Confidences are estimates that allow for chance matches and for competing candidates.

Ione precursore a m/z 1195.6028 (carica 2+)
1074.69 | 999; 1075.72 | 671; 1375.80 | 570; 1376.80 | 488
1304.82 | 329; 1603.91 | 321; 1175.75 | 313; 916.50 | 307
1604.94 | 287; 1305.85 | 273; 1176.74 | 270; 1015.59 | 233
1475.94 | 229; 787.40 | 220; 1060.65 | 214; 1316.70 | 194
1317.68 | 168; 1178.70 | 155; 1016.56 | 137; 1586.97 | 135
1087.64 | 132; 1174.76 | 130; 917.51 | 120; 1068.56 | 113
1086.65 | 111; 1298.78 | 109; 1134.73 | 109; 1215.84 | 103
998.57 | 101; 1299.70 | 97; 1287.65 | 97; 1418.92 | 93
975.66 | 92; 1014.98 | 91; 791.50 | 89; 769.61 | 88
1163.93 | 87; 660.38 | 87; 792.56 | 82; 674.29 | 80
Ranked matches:
* [Carbamidomethyl]-TLNAC[Carbamidomethyl]GIEVAETPSVMGETLIK (confidence 35%)
* none of these (confidence 65%)
Interpreted peaks:
mz,ion
1074.69,y(10)
1075.72,y(10) M+1
1375.80,y(13)
1376.80,y(13) M+1
1304.82,y(12)
1603.91,y(15)
1175.75,y(11)
916.50,b(8)
1604.94,y(15) M+1
1305.85,y(12) M+1
1176.74,y(11) M+1
1015.59,b(9)
787.40,b(7)
1316.70,b(12)
1317.68,b(12) M+1
1016.56,b(9) M+1
1586.97,y(15)-NH3
917.51,b(8) M+1
1068.56,b(10)-H2O
1086.65,b(10)
1298.78,b(12)-H2O
998.57,b(9)-NH3
791.50,y(7)
660.38,y(6)
674.29,b(6)

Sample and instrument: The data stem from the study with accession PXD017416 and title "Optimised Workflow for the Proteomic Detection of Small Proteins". Organism: Bacillus subtilis subsp. subtilis str. 168. Sample conditions: strain: 168 trp+; material: cells; extract: Lys-C digest; method: LTQ Orbitrap Elite, CID. Which fragmentation method? CID. Fragments were measured at unit resolution, so match them within 0.5 m/z.